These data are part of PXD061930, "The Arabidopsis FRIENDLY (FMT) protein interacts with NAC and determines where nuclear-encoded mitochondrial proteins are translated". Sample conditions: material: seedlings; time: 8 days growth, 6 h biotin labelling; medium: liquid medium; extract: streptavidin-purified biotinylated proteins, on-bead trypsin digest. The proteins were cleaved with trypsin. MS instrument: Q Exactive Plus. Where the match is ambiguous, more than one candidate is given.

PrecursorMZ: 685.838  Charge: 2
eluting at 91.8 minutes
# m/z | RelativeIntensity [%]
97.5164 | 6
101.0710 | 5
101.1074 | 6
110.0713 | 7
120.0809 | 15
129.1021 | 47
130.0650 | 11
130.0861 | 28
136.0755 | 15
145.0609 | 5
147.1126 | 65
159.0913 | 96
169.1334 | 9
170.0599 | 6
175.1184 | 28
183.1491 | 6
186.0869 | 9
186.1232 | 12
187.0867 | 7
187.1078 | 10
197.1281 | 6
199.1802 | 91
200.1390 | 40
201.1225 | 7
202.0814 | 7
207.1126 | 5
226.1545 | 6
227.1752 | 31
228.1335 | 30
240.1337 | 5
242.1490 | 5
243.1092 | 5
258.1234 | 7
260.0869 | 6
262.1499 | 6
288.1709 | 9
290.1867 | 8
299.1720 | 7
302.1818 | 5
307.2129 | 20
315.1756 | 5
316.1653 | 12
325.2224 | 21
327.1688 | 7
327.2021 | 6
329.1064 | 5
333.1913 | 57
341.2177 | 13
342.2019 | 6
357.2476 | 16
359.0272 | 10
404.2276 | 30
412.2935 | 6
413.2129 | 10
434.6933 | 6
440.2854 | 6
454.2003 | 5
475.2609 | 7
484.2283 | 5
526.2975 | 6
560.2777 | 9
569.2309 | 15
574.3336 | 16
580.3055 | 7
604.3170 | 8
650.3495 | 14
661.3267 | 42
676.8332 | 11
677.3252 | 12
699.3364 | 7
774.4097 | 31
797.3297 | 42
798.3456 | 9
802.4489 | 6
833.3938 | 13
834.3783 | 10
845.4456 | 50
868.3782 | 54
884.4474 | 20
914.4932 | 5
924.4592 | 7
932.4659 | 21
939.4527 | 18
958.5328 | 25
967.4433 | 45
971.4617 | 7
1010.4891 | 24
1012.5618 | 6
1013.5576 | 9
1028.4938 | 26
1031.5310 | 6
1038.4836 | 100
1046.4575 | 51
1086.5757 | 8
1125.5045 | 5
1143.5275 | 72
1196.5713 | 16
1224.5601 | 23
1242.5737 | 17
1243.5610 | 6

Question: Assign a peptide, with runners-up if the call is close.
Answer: [Gln->pyro-Glu]-QARDDIDAVAWK
Est. probability: 0.99

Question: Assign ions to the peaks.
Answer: b10 (1038.48); Imm-W (159.09); y1 (147.11); y2 (333.19); b8 (868.38); y1-H2O (129.10); b9 (967.44); y3 (404.23); y1-NH3 (130.09); a10 (1010.49); b11 (1224.56); a9 (939.45); a11 (1196.57); y5 (574.33); b5 (569.23); prec-NH3^2+ (677.33); y2-NH3 (316.17); prec-H2O^2+ (676.83); b8^2+ (434.69); y7 (802.45); Imm-K (101.11); b9^2+ (484.23); internal AVA (242.15); b4 (454.20); Imm-Q (101.07)
Looks chimeric with: LLNVVNDIQESK, 2+, precursor 686.38. Ions: b2 (227.18); b3 (341.22); b4 (440.29); y7 (833.39); y8 (932.47); y9 (1031.53)